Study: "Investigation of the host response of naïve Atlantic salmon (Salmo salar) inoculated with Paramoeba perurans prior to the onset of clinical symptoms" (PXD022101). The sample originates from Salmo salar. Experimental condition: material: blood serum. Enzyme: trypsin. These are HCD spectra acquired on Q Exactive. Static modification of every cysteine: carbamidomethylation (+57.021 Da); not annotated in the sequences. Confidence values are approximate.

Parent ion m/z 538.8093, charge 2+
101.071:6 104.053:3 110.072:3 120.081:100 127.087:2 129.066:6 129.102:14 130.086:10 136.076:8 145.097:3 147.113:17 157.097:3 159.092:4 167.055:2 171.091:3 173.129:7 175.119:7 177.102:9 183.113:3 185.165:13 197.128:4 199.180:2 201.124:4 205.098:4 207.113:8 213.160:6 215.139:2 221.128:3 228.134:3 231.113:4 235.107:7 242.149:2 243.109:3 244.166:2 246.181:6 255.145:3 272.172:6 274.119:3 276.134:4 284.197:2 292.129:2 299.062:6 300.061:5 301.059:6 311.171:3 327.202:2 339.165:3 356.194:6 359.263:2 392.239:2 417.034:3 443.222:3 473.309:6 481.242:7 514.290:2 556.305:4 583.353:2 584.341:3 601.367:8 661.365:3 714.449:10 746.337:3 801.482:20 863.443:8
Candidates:
- AGFSLQNLVK (high)
Modified residues: none
Elemental formula: C49H81N13O14
Precursor mass error: +1.3 ppm
Intensity explained: 71%
From protein: Thrombomodulin (LOC106611383, A0A1S3SRP8)
Protein positions: 282-291
Protein's organism: Salmo salar
Observed mass: 1075.604 Da
Order not shown by the fragments: A1-G2
Annotated peaks:
101.071  a_2
120.081  imm(F)
129.066  b_2
129.102  y_1-H2O
130.086  y_1-NH3
147.113  y_1
173.129  int(SL-CO)
177.102  int(GF-CO)
183.113  int(SL-H2O)
185.165  int(LV-CO)
201.124  int(SL)
205.098  int(GF)
207.113  int(FS-CO)
213.160  int(LV)
228.134  int(NL)
235.107  int(FS)
242.149  int(LQ)
243.109  int(QN)
246.181  y_2
274.119  int(GFS-H2O)
276.134  b_3
292.129  int(GFS)
327.202  int(NLV)
356.194  int(LQN)
359.263  y_3
392.239  y_7-H2O++
443.222  int(SLQN)
473.309  y_4
584.341  y_5-NH3
601.367  y_5
714.449  y_6
801.482  y_7